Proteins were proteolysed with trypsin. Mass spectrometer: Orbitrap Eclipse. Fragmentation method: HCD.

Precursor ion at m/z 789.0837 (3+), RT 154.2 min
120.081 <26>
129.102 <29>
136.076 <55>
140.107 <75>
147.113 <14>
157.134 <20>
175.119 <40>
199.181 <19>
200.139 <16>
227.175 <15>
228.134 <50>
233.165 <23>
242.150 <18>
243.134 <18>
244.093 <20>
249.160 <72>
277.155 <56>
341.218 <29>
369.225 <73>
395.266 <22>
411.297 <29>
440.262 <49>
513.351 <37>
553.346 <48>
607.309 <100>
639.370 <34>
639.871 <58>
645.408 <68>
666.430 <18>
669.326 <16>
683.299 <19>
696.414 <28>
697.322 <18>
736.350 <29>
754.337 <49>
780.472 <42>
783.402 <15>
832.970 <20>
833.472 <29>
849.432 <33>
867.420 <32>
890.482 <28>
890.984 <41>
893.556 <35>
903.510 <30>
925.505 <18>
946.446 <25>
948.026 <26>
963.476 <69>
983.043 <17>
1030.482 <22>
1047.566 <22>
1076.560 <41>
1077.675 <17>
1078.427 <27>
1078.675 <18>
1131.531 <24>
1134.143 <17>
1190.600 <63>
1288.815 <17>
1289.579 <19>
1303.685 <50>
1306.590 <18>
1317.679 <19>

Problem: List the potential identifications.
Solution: {"AGLNC(cam)STENMPIK(prop)INLIAPPR": "90%"}

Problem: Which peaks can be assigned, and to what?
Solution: 175.119 y1, 242.150 b3, 341.218 internal INL, 369.225 y3, 395.266 internal PIK(prop), 411.297 internal IK(prop)I, 440.262 y4, 553.346 y5, 666.430 y6, 780.472 y7, 783.402 precursor-NH3^3, 893.556 y8, 925.505 y16^2, 1077.675 y9, 1078.427 b10, 1078.675 y9 13C

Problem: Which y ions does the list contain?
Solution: y1, y3, y4, y5, y6, y7, y8, y9 and y16.

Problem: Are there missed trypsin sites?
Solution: The peptide contains none.

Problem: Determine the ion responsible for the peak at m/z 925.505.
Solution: m/z 925.505 corresponds to y16^2, i.e. the last 16 residues (STENMPIKINLIAPPR), charge 2+.

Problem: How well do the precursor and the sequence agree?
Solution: Calculated m/z 789.0837 implies an error of 0.0 ppm.